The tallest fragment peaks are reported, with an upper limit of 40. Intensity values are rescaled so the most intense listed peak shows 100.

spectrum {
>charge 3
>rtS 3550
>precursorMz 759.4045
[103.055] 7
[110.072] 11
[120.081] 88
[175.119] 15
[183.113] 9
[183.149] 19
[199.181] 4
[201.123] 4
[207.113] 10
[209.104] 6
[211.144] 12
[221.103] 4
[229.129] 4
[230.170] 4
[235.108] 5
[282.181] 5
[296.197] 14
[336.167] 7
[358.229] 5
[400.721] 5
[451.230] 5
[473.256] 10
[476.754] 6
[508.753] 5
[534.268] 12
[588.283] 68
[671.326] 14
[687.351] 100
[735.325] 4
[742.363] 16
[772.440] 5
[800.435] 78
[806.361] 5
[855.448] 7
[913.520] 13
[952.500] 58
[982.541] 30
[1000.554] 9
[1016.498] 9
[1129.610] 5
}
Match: [TMT6plex]-QDDVLISFLPLAHM[Oxidation]FER (0.99)
Modified residues: a TMT 6/10/11-plex tag on the N-terminus and oxidation on M14
Formula: C101[13C]4H163N24[15N]O29S
Error: +1.9 ppm
Source protein: Long-chain-fatty-acid--CoA ligase 6 (Acsl6, Q91WC3)
Order not shown by the fragments: F8-L9, P10-L11, H13-M14, F15-E16
Fragment assignments: b4 687.35, imm(F) 120.08, b5 800.44, b3 588.28, y8-CH4SO 952.50, b7-H2O 982.54, internal-LP-CO 183.15, y6-CH4SO 742.36, y1 175.12, y5-CH4SO 671.33, b6 913.52, internal-LP 211.14, y4-CH4SO 534.27, imm(H) 110.07, b2 473.26, internal-SF-CO 207.11, y8 1016.50, internal-IS-H2O 183.11, b7 1000.55, y7-CH4SO 855.45, y8-CH4SO++ 476.75, internal-AH 209.10, y3 451.23, b1 358.23, a5 772.44, y8++ 508.75, b8-H2O 1129.61, internal-SF 235.11, internal-PLA 282.18, y6 806.36, internal-IS 201.12, y5 735.33, tag ion 230.17

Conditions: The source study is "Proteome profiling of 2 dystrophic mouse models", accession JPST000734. Source species: Mus musculus. Sample details: strain: C57BL/6 background; material: tibialis anterior muscle; health: mixed: healthy and Duchenne muscular dystrophy models; time: 16 weeks of age; multiplexed genotypes: wild type, mdx, mdx52 (3 mice each); fraction: IEF fraction 47. The proteins were cleaved with trypsin. Instrument and fragmentation method: Q Exactive, HCD.